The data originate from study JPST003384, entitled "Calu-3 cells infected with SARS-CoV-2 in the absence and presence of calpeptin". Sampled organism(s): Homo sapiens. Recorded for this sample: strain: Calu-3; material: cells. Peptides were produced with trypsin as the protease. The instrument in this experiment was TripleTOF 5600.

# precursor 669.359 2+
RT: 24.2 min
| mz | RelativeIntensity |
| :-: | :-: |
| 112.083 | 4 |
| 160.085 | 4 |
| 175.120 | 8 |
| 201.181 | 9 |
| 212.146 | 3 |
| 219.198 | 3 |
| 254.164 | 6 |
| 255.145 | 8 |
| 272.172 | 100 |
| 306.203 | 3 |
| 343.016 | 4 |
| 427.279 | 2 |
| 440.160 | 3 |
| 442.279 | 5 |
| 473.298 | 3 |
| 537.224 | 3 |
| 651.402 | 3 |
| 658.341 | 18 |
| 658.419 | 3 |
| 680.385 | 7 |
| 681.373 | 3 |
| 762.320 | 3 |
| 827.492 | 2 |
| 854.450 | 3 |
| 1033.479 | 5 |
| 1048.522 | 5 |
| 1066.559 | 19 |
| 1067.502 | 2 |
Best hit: [iTRAQ8plex]-HTDPVPDPR (near certain, 98%)
Modifications: an iTRAQ 8-plex tag on the N-terminus; Molecular formula: C51[13C]7H92N17[15N]O18; Calculated mass: 1336.7042 Da; Intensity explained: 75%; Bond coverage: 5 of 8; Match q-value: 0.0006; Source protein: Sarcoplasmic/endoplasmic reticulum calcium ATPase 2 (ATP2A2, P16615); Protein positions: 190-198; Taxon: Homo sapiens; Residues whose order the peaks leave open: T2-D3, P4-V5, P6-D7
Peak identities: 272.172 (y2) | 1066.559 (b7) | 658.341 (b3) | 175.120 (y1) | 255.145 (y2-NH3) | 680.385 (y6) | 254.164 (y2-H2O) | 442.279 (b1) | 1048.522 (b7-H2O) | 854.450 (b5)